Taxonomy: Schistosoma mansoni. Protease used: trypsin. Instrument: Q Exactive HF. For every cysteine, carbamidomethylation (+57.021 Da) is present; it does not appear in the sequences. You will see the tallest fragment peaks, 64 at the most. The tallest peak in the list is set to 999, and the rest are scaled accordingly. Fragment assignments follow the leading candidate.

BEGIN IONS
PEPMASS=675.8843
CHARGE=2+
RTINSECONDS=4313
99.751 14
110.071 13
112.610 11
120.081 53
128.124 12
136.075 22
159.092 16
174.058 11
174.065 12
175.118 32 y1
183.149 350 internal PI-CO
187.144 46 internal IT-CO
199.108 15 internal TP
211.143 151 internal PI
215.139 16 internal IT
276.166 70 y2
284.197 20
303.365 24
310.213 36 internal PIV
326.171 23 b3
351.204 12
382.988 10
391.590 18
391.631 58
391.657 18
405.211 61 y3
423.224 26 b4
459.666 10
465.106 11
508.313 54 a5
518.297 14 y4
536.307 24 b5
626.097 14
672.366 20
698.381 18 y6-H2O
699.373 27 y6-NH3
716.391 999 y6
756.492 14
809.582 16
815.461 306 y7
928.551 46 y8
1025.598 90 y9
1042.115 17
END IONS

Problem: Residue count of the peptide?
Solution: Peptide length = 12 residues.

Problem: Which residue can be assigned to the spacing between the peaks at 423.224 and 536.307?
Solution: The separation is 113.083, consistent with leucine or isoleucine (L/I) at residue mass 113.084.

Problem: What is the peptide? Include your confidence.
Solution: [Gln->pyro-Glu]-QITPIVPTIETR 0.99

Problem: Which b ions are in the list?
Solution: b3, b4 and b5.

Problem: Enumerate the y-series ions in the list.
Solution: y1, y2, y3, y4, y6, y7, y8 and y9.

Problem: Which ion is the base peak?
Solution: m/z 716.391 represents y6, namely the last 6 residues (PTIETR), charge 1+.

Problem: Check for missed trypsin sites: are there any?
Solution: None.